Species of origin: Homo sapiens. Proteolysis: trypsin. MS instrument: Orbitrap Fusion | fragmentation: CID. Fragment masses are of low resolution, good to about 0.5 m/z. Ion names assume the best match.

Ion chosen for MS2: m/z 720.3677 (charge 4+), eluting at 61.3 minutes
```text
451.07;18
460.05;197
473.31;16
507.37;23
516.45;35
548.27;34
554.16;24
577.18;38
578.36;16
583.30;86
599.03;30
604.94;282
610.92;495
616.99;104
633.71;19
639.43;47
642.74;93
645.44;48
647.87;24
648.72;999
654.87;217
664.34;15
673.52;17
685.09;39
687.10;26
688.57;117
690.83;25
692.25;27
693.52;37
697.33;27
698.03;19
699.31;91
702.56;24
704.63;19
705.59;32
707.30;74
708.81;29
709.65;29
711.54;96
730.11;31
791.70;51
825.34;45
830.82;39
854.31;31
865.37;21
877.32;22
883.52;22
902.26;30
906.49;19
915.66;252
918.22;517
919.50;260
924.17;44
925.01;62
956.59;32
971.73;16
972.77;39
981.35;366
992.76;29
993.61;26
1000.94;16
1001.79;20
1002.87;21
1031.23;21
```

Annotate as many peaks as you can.
  507.37 y5
  692.25 y7
  918.22 y9
  460.05 y9 2+
  583.30 b15 3+
  616.99 b16 3+
  981.35 b17 2+
  915.66 b16-H2O 2+

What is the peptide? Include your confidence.
1) [+229.1629]-THVHIGEGPSTISNSTIPENATSSGR (99%)

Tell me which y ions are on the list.
y5, y7 and y9.

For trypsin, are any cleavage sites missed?
No missed cleavages.

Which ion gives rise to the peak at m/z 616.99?
The signal at m/z 616.99 corresponds to b16 3+, namely the first 16 residues (THVHIGEGPSTISNST), charge 3+.